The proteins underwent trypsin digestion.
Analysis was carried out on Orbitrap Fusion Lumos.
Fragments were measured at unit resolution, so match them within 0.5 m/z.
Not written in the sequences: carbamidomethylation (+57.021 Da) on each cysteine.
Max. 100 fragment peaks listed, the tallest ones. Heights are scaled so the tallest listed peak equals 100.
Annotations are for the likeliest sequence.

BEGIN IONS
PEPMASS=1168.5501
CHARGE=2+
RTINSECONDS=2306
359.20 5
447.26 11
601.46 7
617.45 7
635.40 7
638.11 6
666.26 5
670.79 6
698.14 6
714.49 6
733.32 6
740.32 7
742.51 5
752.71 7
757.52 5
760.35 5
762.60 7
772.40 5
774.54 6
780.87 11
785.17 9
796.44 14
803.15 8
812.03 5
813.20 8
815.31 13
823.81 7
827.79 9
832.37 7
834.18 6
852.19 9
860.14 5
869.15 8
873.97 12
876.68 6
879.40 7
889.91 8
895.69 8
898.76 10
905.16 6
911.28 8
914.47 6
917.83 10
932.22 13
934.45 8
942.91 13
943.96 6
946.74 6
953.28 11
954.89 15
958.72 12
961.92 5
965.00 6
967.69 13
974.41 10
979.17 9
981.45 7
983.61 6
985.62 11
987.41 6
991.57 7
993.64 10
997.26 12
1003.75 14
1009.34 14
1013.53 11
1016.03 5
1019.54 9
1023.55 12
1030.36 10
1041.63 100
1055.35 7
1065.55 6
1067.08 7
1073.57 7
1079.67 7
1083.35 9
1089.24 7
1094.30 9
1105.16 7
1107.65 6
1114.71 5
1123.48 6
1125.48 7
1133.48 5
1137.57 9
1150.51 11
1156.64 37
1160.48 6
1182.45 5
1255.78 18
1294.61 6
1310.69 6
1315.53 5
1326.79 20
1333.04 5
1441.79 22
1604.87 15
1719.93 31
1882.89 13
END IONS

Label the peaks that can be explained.
359.20 is y3 +SPR, 601.46 is y5 +LE, 714.49 is y6 +L, 1041.63 is y9 +PET, 1156.64 is y10 +D, 1255.78 is y11 +V, 1326.79 is y12 +A, 1441.79 is y13 +D, 1604.87 is y14 +Y, 803.15 is y14++, 1719.93 is y15 +D, 1882.89 is y16 +Y, 617.45 is b6, 1023.55 is y9-H2O

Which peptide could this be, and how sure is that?
GLDPAYDYDAVDPETLLESPR
Match confidence: 0.99
Other contenders: -

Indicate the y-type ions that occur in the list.
y3, y5, y6, y9, y10, y11, y12, y13, y14, y15 and y16.

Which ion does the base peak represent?
The signal at m/z 1041.63 corresponds to y9, namely the last 9 residues (PETLLESPR), charge 1+.